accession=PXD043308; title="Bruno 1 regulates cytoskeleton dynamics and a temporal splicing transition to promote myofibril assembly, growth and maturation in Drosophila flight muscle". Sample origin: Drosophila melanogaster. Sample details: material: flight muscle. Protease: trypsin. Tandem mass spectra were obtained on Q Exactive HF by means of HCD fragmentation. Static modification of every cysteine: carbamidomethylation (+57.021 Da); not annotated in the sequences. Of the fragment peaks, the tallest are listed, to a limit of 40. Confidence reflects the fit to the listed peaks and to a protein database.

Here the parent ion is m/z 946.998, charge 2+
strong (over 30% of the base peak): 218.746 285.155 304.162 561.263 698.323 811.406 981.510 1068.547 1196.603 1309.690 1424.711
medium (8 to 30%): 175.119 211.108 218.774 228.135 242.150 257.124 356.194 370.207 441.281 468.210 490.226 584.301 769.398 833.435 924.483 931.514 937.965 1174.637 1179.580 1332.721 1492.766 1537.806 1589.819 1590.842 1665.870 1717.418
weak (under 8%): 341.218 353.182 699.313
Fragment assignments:
ion	m/z
y1	175.12
y2	304.16
y4	490.23
y5	561.26
y6	698.32
y7	811.41
y8	924.48
y9	981.51
y10	1068.55
y11	1196.60
y12	1309.69
y13	1424.71
y14	1537.81
y14++	769.40
y16	1665.87
y16++	833.44
b2	228.14
b3	285.16
b4	356.19
b6	584.30
b13	1332.72
b16	1589.82
y11-NH3	1179.58
y15-H2O	1590.84
b2-NH3	211.11
internal LQ	242.15
internal QGA	257.12
internal QGAL	370.21
Putative peptide: VQGALDLQSGILHAADER 99%
Modifications: none
Backbone bonds with an ion: 15 of 17
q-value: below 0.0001
Protein: 26S proteasome non-ATPase regulatory subunit 11 (Rpn6, Q7KLV9)
Residues: 206-223
Taxon: Drosophila melanogaster
Stretches of unproven order: V1-Q2, A15-D16